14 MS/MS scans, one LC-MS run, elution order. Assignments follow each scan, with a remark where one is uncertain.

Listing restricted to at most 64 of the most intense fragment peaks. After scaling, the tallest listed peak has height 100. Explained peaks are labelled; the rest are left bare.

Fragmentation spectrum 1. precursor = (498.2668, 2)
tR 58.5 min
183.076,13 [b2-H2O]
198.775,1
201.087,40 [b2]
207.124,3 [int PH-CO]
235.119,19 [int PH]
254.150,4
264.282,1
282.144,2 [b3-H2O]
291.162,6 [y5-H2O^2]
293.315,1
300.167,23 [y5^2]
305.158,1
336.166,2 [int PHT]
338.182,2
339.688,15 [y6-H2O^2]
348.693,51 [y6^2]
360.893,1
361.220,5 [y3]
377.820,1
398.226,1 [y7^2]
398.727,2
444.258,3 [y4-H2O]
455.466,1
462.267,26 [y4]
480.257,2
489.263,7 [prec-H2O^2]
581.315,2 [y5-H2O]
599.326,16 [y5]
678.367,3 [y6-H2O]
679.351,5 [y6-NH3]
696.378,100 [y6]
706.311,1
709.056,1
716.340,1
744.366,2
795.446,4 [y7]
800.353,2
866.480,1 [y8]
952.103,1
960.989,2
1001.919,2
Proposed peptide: EAVPHTSVR
Confidence: 0.99
Next best: -
Monoisotopic mass: 994.5196 Da
Precursor error: -0.5 ppm
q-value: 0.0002
From protein: DnaK suppressor protein, putative (CT0312, Q8KFL4)
Peptide ends: one end was not made by the enzyme

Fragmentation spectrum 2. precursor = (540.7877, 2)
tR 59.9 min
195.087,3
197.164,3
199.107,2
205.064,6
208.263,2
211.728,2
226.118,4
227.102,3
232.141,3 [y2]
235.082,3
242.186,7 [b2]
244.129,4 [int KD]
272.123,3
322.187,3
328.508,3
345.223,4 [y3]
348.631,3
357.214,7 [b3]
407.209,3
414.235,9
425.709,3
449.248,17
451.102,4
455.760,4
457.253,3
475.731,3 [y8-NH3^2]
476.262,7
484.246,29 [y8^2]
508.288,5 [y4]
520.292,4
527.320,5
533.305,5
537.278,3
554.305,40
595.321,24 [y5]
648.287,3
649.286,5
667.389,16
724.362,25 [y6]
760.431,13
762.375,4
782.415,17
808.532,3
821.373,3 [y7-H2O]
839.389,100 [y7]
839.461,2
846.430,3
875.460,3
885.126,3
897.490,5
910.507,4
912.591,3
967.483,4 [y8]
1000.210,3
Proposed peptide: LKDESYLGR
Confidence: 0.99
Next best: -
Monoisotopic mass: 1079.5611 Da
Precursor error: -0.3 ppm
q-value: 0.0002
From protein: NmrA-like domain-containing protein (CT1084, Q8KDG6)
Peptide ends: one end was not made by the enzyme

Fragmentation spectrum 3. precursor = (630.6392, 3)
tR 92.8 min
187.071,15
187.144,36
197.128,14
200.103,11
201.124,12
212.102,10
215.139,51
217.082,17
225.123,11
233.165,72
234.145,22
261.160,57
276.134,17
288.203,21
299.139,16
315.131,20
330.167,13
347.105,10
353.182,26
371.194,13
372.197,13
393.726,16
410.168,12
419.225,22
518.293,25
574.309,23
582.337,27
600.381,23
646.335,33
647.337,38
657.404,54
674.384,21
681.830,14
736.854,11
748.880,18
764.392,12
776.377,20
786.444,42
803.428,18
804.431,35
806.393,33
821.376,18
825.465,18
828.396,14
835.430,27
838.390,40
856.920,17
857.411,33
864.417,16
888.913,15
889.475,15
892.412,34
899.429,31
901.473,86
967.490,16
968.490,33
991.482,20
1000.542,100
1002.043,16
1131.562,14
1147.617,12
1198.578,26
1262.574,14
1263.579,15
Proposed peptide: unidentified

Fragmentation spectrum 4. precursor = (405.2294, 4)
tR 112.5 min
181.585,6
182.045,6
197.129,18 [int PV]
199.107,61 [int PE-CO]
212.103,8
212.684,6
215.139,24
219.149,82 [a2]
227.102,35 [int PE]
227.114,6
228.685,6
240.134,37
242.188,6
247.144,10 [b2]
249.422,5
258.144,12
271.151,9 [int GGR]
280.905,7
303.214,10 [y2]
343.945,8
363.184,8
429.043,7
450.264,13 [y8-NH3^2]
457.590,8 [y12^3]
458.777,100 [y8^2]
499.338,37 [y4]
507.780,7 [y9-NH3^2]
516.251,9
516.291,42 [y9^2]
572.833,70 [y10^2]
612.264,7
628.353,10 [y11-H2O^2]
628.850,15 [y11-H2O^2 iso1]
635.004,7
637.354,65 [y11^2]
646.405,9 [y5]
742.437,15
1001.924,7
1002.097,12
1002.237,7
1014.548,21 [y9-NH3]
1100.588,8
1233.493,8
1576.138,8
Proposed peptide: VFPEIDGGRFPVKR picked at isotope +1
Confidence: 0.99
Next best: -
Monoisotopic mass: 1615.8835 Da
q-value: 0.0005
From protein: Alpha-1,4-glucan:maltose-1-phosphate maltosyltransferase (glgE, Q8KAR6)

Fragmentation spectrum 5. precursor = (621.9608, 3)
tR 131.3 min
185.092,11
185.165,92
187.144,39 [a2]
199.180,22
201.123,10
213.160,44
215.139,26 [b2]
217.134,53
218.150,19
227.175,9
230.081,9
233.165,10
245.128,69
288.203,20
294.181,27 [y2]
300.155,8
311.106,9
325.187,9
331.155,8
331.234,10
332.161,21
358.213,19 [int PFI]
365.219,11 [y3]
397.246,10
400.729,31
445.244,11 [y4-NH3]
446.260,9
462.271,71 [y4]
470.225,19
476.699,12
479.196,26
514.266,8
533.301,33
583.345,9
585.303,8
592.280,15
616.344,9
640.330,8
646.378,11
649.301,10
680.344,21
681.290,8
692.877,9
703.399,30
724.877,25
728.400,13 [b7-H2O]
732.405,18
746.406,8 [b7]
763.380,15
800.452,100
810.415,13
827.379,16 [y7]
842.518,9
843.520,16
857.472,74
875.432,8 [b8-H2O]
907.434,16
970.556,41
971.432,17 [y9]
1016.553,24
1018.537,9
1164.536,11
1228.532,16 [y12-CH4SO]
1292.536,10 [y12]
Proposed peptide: LTPFISSM[+15.9949]GSM[+31.9898]MAPAFK
Confidence: 0.55
Next best: LTPFISSM[+15.9949]GSMM[+31.9898]APAFK, 0.35
From protein: Heat shock protein, Hsp20 family (CT1970, Q8KB28)

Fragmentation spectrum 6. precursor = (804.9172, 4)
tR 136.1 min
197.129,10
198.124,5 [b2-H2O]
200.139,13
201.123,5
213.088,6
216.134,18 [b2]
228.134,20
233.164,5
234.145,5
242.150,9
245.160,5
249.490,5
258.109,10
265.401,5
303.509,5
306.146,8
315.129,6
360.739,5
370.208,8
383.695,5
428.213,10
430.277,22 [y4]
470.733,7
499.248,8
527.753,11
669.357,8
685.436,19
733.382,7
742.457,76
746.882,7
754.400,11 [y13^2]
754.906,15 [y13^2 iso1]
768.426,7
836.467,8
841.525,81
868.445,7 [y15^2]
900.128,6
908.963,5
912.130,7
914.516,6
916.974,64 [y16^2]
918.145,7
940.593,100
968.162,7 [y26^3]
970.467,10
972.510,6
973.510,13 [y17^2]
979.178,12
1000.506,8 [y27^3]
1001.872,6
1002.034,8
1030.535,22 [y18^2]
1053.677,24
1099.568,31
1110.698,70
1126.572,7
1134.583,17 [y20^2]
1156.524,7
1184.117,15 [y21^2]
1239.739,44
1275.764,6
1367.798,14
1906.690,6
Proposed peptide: SKPSTM[+15.9949]SLVAHNLPNNPPRWPEVTDVVGR picked at isotope +2
Confidence: 0.85
Next best: SKP[+15.9949]STMSLVAHNLPNNPPRWPEVTDVVGR picked at isotope +2, 0.05
Monoisotopic mass: 3213.6353 Da
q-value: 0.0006
From protein: Sulfite reductase, dissimilatory-type, beta subunit (dsrB-1, Q8KE39)

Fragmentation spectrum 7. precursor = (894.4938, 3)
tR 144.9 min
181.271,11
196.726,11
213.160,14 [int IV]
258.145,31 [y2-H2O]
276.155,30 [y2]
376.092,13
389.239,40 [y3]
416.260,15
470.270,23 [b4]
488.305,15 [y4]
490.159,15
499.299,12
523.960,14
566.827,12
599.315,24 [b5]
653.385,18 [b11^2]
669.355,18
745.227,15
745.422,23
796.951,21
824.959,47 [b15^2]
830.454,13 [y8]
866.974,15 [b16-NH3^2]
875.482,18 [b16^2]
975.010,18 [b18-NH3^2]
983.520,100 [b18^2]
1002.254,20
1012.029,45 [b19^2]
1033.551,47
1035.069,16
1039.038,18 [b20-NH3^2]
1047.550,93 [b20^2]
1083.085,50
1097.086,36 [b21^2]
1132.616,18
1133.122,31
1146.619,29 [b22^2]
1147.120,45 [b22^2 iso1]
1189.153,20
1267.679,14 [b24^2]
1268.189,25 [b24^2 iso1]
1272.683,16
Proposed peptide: RALEEPLRQIVANTGTTDGAVVLEK picked at isotope +1
Confidence: 0.99
Next best: -
Monoisotopic mass: 2679.4555 Da
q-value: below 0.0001
From protein: Chaperonin GroEL (groEL, Q8KF02)

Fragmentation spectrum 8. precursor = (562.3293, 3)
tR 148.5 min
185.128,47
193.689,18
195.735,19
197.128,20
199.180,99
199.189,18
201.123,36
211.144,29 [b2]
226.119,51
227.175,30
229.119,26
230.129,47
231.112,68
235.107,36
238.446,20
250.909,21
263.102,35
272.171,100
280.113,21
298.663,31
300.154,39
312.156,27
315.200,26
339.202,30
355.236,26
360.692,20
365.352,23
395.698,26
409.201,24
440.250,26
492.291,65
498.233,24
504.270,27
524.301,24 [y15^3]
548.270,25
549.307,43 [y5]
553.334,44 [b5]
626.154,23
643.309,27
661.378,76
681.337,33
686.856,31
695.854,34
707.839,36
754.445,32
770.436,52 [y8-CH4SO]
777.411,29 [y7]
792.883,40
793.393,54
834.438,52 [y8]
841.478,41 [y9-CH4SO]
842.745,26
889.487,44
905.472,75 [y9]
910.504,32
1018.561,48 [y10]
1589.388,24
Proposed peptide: IPVDKLLAGDIGM[+15.9949]VVK picked at isotope +1
Confidence: 0.99
Next best: -
Monoisotopic mass: 1682.9641 Da
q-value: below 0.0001
From protein: Elongation factor G (fusA-2, Q8KG26)

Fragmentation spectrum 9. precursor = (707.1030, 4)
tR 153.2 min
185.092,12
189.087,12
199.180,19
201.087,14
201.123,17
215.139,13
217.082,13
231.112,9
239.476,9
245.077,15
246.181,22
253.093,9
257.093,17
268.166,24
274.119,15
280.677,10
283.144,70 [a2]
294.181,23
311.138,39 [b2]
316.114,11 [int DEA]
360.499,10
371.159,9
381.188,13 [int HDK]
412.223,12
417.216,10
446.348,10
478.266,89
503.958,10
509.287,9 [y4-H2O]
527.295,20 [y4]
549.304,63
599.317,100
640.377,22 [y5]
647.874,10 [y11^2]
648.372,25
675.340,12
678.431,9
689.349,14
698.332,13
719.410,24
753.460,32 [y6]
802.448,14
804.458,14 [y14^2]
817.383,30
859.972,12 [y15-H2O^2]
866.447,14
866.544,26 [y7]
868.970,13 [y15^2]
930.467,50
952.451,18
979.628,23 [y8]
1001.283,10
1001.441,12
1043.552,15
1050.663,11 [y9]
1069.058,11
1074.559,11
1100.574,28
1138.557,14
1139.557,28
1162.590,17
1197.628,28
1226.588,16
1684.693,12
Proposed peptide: YFVTNSETM[+15.9949]EAELDEALILIHDKK
Confidence: 0.90
Next best: -
Monoisotopic mass: 2824.3841 Da
Precursor error: -0.4 ppm
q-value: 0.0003
From protein: Chaperonin GroEL (groEL, Q8KF02)
Peptide ends: one end was not made by the enzyme

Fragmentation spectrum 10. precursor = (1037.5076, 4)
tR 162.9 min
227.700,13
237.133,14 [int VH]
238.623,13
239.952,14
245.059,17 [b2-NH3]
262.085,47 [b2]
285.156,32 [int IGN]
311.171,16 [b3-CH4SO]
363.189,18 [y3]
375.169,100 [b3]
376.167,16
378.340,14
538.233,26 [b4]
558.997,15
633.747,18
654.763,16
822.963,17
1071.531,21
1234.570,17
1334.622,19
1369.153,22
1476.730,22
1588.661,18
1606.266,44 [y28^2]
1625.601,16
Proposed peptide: M[+15.9949]NIYIGNLPYSVTDEDLRDKFSEFGQVHSANIITDK picked at isotope +1
Confidence: 0.55
Next best: M[+15.9949]NIYIGN[+0.9840]LPYSVTDEDLRDKFSEFGQVHSANIITDK, 0.05; something unlisted, 0.40

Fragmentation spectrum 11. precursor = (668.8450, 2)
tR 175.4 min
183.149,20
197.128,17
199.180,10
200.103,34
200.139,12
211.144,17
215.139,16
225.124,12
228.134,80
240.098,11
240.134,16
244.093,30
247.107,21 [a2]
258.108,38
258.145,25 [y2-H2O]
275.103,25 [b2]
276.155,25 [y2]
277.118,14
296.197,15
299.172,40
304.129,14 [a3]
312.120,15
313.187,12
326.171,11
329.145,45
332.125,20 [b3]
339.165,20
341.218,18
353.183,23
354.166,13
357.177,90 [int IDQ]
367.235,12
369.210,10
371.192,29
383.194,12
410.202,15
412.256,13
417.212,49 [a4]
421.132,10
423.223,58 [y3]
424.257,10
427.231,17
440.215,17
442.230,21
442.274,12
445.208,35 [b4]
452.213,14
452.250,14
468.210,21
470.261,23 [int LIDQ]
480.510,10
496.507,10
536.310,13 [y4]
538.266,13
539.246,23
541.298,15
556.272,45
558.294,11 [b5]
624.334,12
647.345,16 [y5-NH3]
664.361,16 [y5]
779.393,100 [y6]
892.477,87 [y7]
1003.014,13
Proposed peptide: [-18.0106]-EYGLIDQIFEK
Confidence: 0.75
Next best: something unlisted, 0.25

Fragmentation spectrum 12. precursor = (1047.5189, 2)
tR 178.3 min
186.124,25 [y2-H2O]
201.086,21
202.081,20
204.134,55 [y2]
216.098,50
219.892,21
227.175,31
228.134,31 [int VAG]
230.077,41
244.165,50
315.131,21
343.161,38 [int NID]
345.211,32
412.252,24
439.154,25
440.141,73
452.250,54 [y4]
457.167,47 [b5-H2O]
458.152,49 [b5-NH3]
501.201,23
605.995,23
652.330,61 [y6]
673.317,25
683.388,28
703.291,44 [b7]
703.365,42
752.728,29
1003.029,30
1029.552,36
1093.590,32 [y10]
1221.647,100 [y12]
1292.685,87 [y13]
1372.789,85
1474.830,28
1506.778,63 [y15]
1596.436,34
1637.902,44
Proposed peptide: SN[+0.9840]GTNIDVAGAINTLAETFGK
Confidence: 0.60
Next best: SNGTN[+0.9840]IDVAGAINTLAETFGK, 0.30
From protein: Chlorosome envelope protein B (csmB, Q46383)

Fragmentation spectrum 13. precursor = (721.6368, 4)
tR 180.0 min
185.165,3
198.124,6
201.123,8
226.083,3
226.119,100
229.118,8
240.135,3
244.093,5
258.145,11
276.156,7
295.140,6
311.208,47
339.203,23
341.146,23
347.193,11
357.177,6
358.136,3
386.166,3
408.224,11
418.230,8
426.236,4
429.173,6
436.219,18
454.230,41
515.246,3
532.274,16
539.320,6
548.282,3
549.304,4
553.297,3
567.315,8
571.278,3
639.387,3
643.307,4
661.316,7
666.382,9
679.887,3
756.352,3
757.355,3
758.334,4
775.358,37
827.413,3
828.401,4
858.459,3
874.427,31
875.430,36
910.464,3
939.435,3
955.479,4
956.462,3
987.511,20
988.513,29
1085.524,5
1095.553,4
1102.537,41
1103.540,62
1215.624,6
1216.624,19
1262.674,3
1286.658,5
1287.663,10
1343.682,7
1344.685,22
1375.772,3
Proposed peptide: no peptide assigned

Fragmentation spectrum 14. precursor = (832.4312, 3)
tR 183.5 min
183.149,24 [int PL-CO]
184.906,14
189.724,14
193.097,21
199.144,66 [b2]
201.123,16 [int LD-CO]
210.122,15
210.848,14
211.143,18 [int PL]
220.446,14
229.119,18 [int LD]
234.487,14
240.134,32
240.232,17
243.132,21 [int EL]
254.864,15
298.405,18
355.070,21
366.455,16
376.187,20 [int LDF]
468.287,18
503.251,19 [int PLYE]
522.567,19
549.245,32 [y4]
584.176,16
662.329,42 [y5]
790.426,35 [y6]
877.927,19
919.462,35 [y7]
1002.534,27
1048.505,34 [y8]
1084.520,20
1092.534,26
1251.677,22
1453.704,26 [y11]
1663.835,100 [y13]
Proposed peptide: VVLDFEKPLYELEEKLNEMR picked at isotope +1
Confidence: 0.90
Next best: -
Monoisotopic mass: 2493.2825 Da
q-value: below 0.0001
From protein: Acetyl-coenzyme A carboxylase carboxyl transferase subunit alpha (accA, Q8KG09)

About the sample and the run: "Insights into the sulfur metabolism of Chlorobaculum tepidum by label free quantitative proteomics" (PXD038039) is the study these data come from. Taxon: Chlorobaculum tepidum TLS. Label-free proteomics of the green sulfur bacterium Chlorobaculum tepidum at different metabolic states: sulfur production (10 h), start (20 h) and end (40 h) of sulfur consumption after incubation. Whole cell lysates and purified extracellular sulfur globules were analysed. Sample details: material: whole cell lysate; time: 40 hours post incubation. The protease here was trypsin. Which fragmentation method? HCD.